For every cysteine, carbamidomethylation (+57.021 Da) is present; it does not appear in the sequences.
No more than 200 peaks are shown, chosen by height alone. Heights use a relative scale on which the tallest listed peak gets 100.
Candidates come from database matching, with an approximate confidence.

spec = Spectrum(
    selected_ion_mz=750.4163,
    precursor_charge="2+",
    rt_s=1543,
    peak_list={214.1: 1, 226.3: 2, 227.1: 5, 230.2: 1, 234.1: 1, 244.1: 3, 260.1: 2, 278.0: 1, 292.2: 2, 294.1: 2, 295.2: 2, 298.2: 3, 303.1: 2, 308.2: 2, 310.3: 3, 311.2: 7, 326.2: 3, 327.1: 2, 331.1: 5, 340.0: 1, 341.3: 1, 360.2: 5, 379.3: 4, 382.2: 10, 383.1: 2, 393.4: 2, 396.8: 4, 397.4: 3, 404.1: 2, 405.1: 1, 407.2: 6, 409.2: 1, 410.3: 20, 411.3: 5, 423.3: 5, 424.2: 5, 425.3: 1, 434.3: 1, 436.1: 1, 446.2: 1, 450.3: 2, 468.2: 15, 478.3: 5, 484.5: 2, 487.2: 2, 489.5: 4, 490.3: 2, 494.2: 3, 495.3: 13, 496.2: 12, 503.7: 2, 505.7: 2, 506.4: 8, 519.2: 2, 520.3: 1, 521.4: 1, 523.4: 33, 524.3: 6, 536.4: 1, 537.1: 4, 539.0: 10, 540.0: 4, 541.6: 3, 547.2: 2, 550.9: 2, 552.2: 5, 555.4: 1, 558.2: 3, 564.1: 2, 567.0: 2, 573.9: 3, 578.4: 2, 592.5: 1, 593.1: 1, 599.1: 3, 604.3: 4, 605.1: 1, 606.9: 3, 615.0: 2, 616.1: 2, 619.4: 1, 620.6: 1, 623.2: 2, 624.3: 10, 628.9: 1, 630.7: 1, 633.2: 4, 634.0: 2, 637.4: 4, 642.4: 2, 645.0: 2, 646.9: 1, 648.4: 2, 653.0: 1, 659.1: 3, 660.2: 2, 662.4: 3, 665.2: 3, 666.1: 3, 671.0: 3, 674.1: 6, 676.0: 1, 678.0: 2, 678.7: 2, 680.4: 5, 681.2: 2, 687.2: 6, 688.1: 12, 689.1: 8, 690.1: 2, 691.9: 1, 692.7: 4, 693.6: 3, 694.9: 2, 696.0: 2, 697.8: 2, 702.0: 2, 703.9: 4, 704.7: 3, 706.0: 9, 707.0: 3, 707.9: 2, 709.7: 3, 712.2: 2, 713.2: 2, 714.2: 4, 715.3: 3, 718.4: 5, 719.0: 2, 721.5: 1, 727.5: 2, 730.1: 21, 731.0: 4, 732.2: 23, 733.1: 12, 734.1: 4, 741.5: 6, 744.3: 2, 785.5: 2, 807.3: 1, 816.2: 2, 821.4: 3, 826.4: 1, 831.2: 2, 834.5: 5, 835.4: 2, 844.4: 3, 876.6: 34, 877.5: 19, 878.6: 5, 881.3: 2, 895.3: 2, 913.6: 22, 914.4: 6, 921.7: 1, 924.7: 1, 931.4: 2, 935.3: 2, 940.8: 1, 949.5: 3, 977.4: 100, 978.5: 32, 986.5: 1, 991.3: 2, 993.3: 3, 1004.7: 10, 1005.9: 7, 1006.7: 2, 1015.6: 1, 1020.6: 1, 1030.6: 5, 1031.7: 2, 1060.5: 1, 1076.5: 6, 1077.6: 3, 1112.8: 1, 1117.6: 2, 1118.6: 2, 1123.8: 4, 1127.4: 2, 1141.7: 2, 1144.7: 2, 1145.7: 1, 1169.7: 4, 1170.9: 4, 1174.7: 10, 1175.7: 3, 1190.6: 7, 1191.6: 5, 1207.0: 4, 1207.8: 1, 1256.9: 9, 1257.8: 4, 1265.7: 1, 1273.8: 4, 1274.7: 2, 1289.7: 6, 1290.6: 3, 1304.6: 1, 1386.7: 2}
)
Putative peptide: PEVGLKPVWYSPK
Est. probability: 99%
Chemical formula: C73H110N16O18; Calculated mass: 1498.8184 Da; Error: -0.2 ppm; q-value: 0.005; From protein: Bifunctional glutamate/proline--tRNA ligase (EPRS1, P07814); Protein positions: 537-549
Ion assignments: y2 244.1; a3 298.2; b3 326.2; y3 331.1; a5 468.2; b5-H2O 478.3; b6 624.3; y5-H2O 662.4; y5 680.4; y5 isotope 681.2; y7 876.6; y7 isotope 877.5; y8 1004.7; y8 isotope 1005.9; y9 1117.6; b10 1169.7; y10 1174.7; y10 isotope 1175.7; b11 or y11-NH3 1256.9; y11 1273.8; y11 isotope 1274.7

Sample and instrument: The specimen is from Homo sapiens. The sample: strain: HEK293T; material: cells; extract: anti-Flag affinity purification eluate, in-gel tryptic digest. The proteins underwent trypsin digestion. Spectra from Orbitrap Fusion Lumos, fragmentation method CID. Fragment masses are of low resolution, good to about 0.5 m/z.